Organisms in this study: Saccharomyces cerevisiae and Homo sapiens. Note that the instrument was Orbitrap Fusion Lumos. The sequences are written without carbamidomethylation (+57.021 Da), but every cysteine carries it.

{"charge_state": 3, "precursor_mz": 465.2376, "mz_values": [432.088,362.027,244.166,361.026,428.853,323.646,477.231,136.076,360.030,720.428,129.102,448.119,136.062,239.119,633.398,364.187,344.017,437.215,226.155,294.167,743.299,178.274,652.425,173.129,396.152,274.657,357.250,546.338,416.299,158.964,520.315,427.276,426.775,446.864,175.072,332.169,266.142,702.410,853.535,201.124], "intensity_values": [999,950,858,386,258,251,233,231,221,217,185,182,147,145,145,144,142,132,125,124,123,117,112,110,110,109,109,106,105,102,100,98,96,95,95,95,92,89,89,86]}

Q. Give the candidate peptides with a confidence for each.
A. RHS(+79.97)NVSIYIPK (prob. 0.99)

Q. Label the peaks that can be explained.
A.
244.166 y2
357.250 y3
520.315 y4
633.398 y5
720.428 y6
294.167 b2
129.102 y1-H2O
226.155 y2-H2O
477.231 b4-H3PO4
239.119 b4-H3PO4^2+
743.299 b6-H2O
332.169 b6-H3PO4^2+
364.187 internal-SIY
136.076 imm. Y

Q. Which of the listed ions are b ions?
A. b2.